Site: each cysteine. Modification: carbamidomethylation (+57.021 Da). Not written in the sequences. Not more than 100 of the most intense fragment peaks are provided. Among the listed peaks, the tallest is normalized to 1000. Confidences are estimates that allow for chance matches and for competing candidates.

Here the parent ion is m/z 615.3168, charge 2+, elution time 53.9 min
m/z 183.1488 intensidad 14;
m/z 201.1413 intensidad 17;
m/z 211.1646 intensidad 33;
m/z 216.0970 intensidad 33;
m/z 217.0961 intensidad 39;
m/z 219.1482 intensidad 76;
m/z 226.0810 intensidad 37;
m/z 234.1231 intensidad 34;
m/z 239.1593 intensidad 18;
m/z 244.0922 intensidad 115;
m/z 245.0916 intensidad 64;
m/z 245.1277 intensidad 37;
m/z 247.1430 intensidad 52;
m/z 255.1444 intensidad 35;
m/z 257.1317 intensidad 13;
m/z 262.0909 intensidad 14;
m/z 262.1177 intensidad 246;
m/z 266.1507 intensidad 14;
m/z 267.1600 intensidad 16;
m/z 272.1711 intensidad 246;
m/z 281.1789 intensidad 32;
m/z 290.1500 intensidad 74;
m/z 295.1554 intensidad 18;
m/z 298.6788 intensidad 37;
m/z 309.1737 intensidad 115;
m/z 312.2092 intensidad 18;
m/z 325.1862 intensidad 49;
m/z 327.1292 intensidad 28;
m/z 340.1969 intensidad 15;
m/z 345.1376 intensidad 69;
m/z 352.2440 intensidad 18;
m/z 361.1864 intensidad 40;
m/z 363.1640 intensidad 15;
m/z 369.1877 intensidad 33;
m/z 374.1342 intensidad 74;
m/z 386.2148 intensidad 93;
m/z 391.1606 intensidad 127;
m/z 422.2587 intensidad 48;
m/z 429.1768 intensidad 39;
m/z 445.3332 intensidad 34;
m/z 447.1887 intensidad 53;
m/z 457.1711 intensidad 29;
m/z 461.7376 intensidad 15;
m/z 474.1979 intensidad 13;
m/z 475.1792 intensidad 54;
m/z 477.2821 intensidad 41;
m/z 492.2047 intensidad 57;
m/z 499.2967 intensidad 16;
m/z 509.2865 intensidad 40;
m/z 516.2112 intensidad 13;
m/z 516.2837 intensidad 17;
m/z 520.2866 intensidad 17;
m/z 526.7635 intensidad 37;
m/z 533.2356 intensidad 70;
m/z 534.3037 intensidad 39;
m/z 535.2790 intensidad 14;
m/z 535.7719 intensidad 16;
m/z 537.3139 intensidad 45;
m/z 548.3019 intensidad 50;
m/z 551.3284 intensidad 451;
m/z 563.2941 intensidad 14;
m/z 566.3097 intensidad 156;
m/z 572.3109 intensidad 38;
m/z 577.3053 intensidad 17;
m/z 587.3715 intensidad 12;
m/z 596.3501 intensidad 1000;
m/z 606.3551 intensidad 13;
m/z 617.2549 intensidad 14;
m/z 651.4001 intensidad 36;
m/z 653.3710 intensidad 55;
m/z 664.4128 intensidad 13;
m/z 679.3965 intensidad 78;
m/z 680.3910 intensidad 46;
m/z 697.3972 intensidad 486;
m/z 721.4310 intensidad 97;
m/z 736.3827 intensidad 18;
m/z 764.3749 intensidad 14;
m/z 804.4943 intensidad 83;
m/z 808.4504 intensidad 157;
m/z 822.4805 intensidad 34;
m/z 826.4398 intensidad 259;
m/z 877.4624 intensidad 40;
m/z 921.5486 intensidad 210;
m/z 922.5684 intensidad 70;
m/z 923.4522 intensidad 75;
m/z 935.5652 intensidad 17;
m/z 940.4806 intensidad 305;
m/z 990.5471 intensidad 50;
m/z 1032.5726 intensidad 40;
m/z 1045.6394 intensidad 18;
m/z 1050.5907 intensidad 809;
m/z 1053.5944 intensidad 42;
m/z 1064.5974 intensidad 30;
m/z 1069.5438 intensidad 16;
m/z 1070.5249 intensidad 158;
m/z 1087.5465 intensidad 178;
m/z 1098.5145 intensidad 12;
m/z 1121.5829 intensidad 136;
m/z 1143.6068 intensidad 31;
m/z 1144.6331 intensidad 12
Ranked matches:
1) [Carbamyl]-VFNETPINPR	high
PTMs: carbamylation on the N-terminus | Molecular formula: C54H84N16O17 | Monoisotopic mass: 1228.6200 Da | Explained intensity: 49% | Bond coverage: 8 of 9 | Protein match: Coatomer subunit gamma-1 (COPG1, Q9Y678) | Protein positions: 33-42 | Observed mass: 1228.619 Da
Peaks accounted for: 272.1711 y2, 386.2148 y3, 499.2967 y4, 596.3501 y5, 298.6788 y5++, 697.3972 y6, 826.4398 y7, 940.4806 y8, 1087.5465 y9, 290.1500 b2, 533.2356 b4, 255.1444 y2-NH3, 369.1877 y3-NH3, 340.1969 y6-H2O++, 923.4522 y8-NH3, 461.7376 y8-H2O++, 1069.5438 y9-H2O, 1070.5249 y9-NH3, 535.2790 y9-H2O++, 535.7719 y9-NH3++, 516.2112 b4-NH3, 617.2549 b5-NH3, 216.0970 int(NE-CO), 226.0810 int(NE-H2O), 234.1231 int(FN-CO), 244.0922 int(NE), 262.1177 int(FN), 325.1862 int(PIN), 327.1292 int(NET-H2O), 345.1376 int(NET), 391.1606 int(FNE), 492.2047 int(FNET)

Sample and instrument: In terms of species, the sample is from Homo sapiens. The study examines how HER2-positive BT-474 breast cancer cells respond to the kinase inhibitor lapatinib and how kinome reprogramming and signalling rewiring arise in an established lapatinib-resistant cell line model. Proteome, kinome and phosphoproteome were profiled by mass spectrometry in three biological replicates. Sample conditions: strain: BT-474; material: cultured breast cancer cells; extract: full proteome, hydrophilic strong anion exchange fractionation; fraction: 5. Digestion protease: trypsin. These are HCD spectra.